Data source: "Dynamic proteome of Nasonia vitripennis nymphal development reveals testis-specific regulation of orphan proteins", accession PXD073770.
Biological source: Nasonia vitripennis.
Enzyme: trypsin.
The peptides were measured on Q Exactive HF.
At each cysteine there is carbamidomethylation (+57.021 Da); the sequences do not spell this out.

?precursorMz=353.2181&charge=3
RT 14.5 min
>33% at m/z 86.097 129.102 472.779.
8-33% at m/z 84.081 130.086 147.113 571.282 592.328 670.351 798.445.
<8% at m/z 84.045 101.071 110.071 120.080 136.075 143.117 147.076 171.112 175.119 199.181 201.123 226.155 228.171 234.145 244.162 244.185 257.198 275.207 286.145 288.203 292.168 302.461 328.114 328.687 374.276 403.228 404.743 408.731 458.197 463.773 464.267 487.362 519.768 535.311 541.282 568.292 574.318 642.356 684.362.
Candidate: IGREDIVKK
ID confidence: 99%
Modified residues: none
Chemical formula: C46H84N14O14
Calculated monoisotopic mass: 1056.6291 Da
Precursor mass error: +3.1 ppm
Intensity explained: 74%
Measured neutral mass: 1056.632 Da
Fragment annotation: 84.045 is E-H2O immonium; 84.081 is K-NH3 immonium; 86.097 is L/I immonium; 129.102 is y1-H2O; 130.086 is y1-NH3; 143.117 is a2; 147.113 is y1; 171.112 is b2; 228.171 is int VK; 244.185 is y4^2+; 257.198 is y2-H2O; 275.207 is y2; 286.145 is b5^2+; 374.276 is y3; 458.197 is int GRED; 463.773 is y8-H2O^2+; 464.267 is y8-NH3^2+; 472.779 is y8^2+; 487.362 is y4; 571.282 is b5; 684.362 is b6